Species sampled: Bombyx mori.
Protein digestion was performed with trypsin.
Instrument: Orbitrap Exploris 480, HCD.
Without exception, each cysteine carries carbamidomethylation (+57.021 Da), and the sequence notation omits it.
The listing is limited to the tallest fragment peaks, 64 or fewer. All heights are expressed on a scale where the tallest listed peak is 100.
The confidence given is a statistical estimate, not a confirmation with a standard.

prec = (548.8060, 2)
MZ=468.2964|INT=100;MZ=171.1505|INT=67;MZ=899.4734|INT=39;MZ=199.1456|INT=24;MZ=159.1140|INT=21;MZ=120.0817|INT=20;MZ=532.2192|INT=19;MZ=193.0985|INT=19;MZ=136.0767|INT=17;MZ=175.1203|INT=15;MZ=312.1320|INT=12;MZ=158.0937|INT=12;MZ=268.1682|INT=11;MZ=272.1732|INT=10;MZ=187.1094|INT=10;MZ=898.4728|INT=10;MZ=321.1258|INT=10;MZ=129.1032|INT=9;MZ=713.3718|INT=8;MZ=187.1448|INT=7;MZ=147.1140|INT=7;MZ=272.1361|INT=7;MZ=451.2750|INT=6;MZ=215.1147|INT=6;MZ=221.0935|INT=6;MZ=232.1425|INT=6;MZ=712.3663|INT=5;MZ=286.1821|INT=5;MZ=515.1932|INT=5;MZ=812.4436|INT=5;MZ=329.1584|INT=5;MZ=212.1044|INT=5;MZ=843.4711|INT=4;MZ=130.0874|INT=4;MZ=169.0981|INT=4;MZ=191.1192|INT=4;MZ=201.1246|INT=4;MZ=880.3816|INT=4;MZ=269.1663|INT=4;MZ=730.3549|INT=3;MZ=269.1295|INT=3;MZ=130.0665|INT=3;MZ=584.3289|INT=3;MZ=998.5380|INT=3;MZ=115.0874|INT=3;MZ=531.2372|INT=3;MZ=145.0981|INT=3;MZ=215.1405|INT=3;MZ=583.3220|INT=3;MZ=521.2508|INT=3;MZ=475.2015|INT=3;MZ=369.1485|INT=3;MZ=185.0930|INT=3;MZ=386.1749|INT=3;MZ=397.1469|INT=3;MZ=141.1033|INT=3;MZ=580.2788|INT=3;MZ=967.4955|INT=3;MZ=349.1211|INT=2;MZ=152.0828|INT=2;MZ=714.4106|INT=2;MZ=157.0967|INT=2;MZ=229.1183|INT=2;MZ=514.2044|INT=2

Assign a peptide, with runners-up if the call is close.
VVSVEDPPVR
Match probability: 99%
Could also be: -

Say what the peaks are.
175.1203 is y1 | 468.2964 is y4 | 583.3220 is y5 | 712.3663 is y6 | 898.4728 is y8 | 199.1456 is b2 | 158.0937 is y1-NH3 | 268.1682 is b3-H2O | 171.1505 is a2 | 159.1140 is internal VS-CO | 169.0981 is internal VS-H2O | 187.1094 is internal VS | 201.1246 is internal VE-CO | 229.1183 is internal VE

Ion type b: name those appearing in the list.
b2.

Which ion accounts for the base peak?
Identity of m/z 468.2964: y4 - the last 4 residues (PPVR), charge 1+.

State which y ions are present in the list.
y1, y4, y5, y6 and y8.

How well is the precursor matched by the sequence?
The calculated m/z comes out at 548.8035, for an error of +4.6 ppm.